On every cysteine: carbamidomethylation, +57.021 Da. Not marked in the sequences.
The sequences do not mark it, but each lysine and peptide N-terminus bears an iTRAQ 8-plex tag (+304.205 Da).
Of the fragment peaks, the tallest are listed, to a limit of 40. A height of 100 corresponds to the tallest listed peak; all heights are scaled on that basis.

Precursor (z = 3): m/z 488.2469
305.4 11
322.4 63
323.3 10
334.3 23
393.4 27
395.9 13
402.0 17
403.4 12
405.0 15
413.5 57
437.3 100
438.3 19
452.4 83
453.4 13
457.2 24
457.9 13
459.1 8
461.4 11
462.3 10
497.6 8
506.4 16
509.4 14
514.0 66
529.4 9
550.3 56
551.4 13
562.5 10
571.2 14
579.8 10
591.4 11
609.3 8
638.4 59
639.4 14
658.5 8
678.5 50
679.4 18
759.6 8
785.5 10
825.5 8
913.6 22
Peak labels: {"322.4": "y2", "437.3": "y3", "550.3": "y4", "678.5": "y5", "825.5": "y6", "413.5": "y6(2+)", "506.4": "y8(2+)", "452.4": "b1", "509.4": "b2", "638.4": "b3", "785.5": "b4", "393.4": "b4(2+)", "913.6": "b5", "457.2": "b5(2+)", "514.0": "b6(2+)", "562.5": "b7-H2O(2+)", "438.3": "y3 isotope", "453.4": "b1 isotope", "551.4": "y4 isotope", "639.4": "b3 isotope", "679.4": "y5 isotope"}
Candidate: FGEM[Oxidation]QLDFR (0.99)
Modified residues: oxidation on M4 | Share of listed intensity explained: 77% | Cleavages seen: 7 of 8 | Order taken from the database: F8-R9

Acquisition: The material is from Rattus rattus. Conditions of this sample: material: INS-1E insulinoma cells; strain: INS-1E. The digesting enzyme was trypsin. MS/MS on LTQ Orbitrap Velos, fragmentation by CID. Fragments were measured at unit resolution, so match them within 0.5 m/z.